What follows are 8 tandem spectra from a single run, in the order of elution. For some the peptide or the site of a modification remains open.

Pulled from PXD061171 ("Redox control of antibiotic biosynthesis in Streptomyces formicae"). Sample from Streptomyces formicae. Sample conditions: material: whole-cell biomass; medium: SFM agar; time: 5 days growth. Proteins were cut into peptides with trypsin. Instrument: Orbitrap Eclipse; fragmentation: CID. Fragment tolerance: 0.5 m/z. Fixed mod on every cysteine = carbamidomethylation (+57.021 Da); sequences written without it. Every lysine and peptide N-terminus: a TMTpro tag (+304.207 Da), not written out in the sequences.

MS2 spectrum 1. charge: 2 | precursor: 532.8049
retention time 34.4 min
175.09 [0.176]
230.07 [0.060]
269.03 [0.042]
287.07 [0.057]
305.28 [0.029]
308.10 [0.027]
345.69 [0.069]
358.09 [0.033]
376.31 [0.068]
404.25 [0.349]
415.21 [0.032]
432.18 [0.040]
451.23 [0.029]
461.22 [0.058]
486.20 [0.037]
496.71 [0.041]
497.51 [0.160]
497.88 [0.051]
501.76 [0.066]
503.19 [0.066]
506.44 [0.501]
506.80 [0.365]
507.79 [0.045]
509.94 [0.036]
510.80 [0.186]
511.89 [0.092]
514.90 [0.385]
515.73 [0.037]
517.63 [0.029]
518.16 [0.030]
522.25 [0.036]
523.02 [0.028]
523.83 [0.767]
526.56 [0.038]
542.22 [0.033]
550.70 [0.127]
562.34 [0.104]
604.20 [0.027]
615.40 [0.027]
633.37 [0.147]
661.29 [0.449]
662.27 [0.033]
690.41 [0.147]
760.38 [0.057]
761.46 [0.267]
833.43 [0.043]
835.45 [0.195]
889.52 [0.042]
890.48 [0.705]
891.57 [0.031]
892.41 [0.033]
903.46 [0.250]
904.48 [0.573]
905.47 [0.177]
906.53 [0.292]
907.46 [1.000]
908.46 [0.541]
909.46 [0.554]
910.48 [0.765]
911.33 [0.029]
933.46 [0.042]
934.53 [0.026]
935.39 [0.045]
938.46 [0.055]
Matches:
- VGTAGAER, probability 90%
Mods: only the fixed ones; Mass error: +0.5 ppm; Measured neutral mass: 1063.595 Da
Peaks accounted for:
175.09 [0.176] <y1>
230.07 [0.060] <n/a>
269.03 [0.042] <n/a>
287.07 [0.057] <y2-NH3>
305.28 [0.029] <n/a>
308.10 [0.027] <n/a>
345.69 [0.069] <n/a>
358.09 [0.033] <y3-NH3>
376.31 [0.068] <a1>
404.25 [0.349] <b1>
415.21 [0.032] <y4-NH3>
432.18 [0.040] <y4>
451.23 [0.029] <n/a>
461.22 [0.058] <b2>
486.20 [0.037] <y5-NH3>
496.71 [0.041] <n/a>
497.51 [0.160] <n/a>
497.88 [0.051] <n/a>
501.76 [0.066] <n/a>
503.19 [0.066] <y5>
506.44 [0.501] <n/a>
506.80 [0.365] <n/a>
507.79 [0.045] <n/a>
509.94 [0.036] <n/a>
510.80 [0.186] <n/a>
511.89 [0.092] <n/a>
514.90 [0.385] <n/a>
515.73 [0.037] <n/a>
517.63 [0.029] <n/a>
518.16 [0.030] <n/a>
522.25 [0.036] <n/a>
523.02 [0.028] <n/a>
523.83 [0.767] <precursor-H2O++>
526.56 [0.038] <n/a>
542.22 [0.033] <n/a>
550.70 [0.127] <n/a>
562.34 [0.104] <b3>
604.20 [0.027] <y6>
615.40 [0.027] <b4-H2O>
633.37 [0.147] <b4>
661.29 [0.449] <y7>
662.27 [0.033] <y7 M+1>
690.41 [0.147] <b5>
760.38 [0.057] <n/a>
761.46 [0.267] <b6>
833.43 [0.043] <n/a>
835.45 [0.195] <n/a>
889.52 [0.042] <n/a>
890.48 [0.705] <b7>
891.57 [0.031] <b7 M+1>
892.41 [0.033] <n/a>
903.46 [0.250] <n/a>
904.48 [0.573] <n/a>
905.47 [0.177] <n/a>
906.53 [0.292] <n/a>
907.46 [1.000] <n/a>
908.46 [0.541] <n/a>
909.46 [0.554] <n/a>
910.48 [0.765] <n/a>
911.33 [0.029] <n/a>
933.46 [0.042] <n/a>
934.53 [0.026] <n/a>
935.39 [0.045] <n/a>
938.46 [0.055] <n/a>

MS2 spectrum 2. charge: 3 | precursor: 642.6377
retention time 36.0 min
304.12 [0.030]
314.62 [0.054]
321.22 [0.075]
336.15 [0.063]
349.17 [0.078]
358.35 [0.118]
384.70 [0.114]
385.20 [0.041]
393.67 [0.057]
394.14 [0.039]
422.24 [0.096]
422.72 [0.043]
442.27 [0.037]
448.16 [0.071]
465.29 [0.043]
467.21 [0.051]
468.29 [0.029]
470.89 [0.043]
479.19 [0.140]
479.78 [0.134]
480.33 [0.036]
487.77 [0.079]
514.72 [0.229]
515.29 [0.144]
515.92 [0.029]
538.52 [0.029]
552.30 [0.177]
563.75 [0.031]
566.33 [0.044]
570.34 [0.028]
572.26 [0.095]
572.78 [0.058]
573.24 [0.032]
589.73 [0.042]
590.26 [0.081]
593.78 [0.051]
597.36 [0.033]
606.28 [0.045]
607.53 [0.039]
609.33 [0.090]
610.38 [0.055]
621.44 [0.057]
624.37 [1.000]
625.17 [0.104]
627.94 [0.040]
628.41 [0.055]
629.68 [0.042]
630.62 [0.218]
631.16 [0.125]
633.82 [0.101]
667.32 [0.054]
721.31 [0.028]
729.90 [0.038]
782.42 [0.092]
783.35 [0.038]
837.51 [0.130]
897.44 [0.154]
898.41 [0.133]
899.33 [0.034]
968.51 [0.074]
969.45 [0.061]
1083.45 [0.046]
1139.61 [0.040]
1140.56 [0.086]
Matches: no peptide assigned
Measured neutral mass: 1924.891 Da

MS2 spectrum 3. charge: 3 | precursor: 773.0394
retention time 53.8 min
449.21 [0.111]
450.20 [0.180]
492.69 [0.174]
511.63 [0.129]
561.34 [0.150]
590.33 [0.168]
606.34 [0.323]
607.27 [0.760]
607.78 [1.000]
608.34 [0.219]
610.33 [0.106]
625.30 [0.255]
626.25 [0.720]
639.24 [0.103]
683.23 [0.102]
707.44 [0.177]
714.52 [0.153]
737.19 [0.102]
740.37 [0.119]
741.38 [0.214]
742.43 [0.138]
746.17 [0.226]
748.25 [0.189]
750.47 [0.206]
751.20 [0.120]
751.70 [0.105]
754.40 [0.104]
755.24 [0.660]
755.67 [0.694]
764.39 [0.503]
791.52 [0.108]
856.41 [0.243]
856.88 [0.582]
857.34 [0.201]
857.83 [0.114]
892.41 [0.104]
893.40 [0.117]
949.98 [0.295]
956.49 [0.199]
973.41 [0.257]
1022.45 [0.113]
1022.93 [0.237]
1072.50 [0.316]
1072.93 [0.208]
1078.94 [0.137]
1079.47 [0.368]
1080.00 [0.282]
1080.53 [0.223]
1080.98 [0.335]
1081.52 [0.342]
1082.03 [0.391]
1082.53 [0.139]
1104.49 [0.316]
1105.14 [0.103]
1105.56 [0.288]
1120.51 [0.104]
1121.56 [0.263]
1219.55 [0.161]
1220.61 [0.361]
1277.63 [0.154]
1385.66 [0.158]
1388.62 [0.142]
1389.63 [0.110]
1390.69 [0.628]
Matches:
- DADSAQPDGGDRYYEVVR, probability 65%
Measured neutral mass: 2316.096 Da
Peaks accounted for:
449.21 [0.111] <n/a>
450.20 [0.180] <n/a>
492.69 [0.174] <n/a>
511.63 [0.129] <n/a>
561.34 [0.150] <n/a>
590.33 [0.168] <n/a>
606.34 [0.323] <b3>
607.27 [0.760] <n/a>
607.78 [1.000] <y10++>
608.34 [0.219] <n/a>
610.33 [0.106] <n/a>
625.30 [0.255] <n/a>
626.25 [0.720] <n/a>
639.24 [0.103] <n/a>
683.23 [0.102] <n/a>
707.44 [0.177] <n/a>
714.52 [0.153] <n/a>
737.19 [0.102] <n/a>
740.37 [0.119] <n/a>
741.38 [0.214] <n/a>
742.43 [0.138] <n/a>
746.17 [0.226] <n/a>
748.25 [0.189] <n/a>
750.47 [0.206] <n/a>
751.20 [0.120] <n/a>
751.70 [0.105] <n/a>
754.40 [0.104] <n/a>
755.24 [0.660] <n/a>
755.67 [0.694] <n/a>
764.39 [0.503] <b5>
791.52 [0.108] <n/a>
856.41 [0.243] <n/a>
856.88 [0.582] <y15++>
857.34 [0.201] <n/a>
857.83 [0.114] <n/a>
892.41 [0.104] <b6>
893.40 [0.117] <n/a>
949.98 [0.295] <n/a>
956.49 [0.199] <n/a>
973.41 [0.257] <b15++>
1022.45 [0.113] <n/a>
1022.93 [0.237] <b16++>
1072.50 [0.316] <n/a>
1072.93 [0.208] <n/a>
1078.94 [0.137] <n/a>
1079.47 [0.368] <n/a>
1080.00 [0.282] <n/a>
1080.53 [0.223] <n/a>
1080.98 [0.335] <n/a>
1081.52 [0.342] <n/a>
1082.03 [0.391] <n/a>
1082.53 [0.139] <n/a>
1104.49 [0.316] <b8>
1105.14 [0.103] <n/a>
1105.56 [0.288] <n/a>
1120.51 [0.104] <n/a>
1121.56 [0.263] <n/a>
1219.55 [0.161] <n/a>
1220.61 [0.361] <n/a>
1277.63 [0.154] <n/a>
1385.66 [0.158] <n/a>
1388.62 [0.142] <n/a>
1389.63 [0.110] <n/a>
1390.69 [0.628] <n/a>

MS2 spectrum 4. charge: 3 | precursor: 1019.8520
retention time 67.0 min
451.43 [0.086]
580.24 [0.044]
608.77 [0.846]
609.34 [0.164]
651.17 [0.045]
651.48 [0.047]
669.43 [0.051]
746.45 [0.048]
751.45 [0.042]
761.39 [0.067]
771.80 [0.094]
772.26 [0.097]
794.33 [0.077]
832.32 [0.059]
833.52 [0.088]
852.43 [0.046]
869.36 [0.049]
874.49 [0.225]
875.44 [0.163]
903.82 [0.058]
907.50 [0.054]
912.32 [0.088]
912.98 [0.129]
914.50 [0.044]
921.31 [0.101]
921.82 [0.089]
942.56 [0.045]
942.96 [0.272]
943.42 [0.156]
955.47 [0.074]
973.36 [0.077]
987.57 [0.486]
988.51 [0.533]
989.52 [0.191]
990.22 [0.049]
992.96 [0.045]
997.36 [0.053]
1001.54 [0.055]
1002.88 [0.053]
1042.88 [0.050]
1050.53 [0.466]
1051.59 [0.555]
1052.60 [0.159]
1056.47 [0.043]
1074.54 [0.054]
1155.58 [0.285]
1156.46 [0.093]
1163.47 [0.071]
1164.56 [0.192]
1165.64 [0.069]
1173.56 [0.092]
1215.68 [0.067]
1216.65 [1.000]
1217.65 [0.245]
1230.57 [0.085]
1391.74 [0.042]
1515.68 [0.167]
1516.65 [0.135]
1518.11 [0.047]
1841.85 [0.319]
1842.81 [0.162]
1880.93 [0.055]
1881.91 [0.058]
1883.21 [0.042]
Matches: none found
Measured neutral mass: 3056.534 Da

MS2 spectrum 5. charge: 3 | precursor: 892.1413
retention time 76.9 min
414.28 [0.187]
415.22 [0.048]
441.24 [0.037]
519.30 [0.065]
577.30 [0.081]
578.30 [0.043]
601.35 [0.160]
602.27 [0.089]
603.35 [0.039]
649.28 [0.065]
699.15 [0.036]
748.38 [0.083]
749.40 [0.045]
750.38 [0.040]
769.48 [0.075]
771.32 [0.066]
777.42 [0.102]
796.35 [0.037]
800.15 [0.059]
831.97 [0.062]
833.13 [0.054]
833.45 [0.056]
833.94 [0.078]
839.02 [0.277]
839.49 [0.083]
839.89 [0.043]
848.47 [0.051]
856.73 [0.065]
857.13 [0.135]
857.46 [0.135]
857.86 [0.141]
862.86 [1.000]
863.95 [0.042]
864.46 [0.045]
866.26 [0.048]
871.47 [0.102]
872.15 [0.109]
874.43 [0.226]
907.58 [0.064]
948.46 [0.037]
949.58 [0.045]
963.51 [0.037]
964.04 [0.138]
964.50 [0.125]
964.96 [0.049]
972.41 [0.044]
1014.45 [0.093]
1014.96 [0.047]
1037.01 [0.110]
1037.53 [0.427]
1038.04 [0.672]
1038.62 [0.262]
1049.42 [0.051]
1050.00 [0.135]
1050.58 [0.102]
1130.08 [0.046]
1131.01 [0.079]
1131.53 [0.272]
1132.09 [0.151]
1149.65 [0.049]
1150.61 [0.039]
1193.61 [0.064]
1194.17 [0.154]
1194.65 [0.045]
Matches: not identified
Measured neutral mass: 2673.402 Da

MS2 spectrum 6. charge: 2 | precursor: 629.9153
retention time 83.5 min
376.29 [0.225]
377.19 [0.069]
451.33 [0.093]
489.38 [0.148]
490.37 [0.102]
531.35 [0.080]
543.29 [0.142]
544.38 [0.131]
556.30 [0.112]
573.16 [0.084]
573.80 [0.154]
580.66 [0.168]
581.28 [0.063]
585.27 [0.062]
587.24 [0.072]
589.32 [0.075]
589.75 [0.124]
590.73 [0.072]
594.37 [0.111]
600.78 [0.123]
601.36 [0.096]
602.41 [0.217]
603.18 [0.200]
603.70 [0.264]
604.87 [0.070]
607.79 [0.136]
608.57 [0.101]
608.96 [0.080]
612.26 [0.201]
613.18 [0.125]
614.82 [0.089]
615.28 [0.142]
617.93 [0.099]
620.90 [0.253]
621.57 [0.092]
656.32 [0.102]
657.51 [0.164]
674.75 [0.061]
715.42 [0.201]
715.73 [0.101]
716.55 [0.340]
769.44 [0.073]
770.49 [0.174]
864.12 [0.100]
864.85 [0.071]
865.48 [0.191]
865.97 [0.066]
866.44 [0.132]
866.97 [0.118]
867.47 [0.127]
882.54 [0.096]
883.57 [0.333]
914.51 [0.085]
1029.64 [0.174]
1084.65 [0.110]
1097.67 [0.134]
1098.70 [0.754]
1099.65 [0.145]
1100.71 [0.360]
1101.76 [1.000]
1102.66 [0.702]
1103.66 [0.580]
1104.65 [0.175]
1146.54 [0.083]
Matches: no confident match
Measured neutral mass: 1257.816 Da

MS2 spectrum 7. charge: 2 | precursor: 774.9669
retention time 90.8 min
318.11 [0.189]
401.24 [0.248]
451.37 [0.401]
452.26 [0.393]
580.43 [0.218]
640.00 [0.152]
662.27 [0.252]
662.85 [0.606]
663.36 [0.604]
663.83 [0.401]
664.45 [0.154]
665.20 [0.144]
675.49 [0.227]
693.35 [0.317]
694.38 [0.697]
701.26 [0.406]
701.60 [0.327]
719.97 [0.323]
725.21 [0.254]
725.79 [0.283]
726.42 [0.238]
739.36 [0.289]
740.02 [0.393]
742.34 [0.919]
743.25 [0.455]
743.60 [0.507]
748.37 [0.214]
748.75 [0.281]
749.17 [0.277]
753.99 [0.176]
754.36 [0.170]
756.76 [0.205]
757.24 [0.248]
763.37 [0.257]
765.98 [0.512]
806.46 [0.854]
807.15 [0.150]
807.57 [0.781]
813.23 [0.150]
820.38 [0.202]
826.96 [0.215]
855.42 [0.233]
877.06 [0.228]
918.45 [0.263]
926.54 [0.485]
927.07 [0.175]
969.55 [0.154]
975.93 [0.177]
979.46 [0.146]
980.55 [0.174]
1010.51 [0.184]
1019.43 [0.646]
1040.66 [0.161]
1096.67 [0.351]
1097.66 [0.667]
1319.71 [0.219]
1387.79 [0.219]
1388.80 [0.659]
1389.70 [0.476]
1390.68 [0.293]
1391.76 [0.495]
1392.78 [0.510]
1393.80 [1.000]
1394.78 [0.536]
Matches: unassigned
Measured neutral mass: 1547.919 Da

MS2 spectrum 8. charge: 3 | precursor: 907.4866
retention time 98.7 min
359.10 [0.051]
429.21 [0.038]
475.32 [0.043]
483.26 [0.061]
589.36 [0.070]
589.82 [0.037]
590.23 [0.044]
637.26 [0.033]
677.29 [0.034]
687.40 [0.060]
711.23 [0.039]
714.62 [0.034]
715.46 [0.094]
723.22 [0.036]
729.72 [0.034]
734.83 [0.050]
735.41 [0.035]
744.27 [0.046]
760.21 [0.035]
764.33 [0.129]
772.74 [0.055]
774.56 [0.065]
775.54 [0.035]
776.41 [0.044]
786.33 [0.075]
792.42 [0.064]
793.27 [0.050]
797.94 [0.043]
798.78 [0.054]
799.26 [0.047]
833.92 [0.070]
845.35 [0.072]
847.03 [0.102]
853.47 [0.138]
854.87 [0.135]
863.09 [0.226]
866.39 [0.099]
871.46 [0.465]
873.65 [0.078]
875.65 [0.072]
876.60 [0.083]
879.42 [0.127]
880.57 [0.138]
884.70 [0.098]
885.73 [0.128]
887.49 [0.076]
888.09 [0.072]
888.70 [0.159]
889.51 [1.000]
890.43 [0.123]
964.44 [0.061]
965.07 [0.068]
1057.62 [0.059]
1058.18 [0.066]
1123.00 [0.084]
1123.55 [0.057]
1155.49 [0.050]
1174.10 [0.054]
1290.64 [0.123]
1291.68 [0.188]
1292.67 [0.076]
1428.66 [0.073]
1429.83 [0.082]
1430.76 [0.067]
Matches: unidentified
Measured neutral mass: 2719.438 Da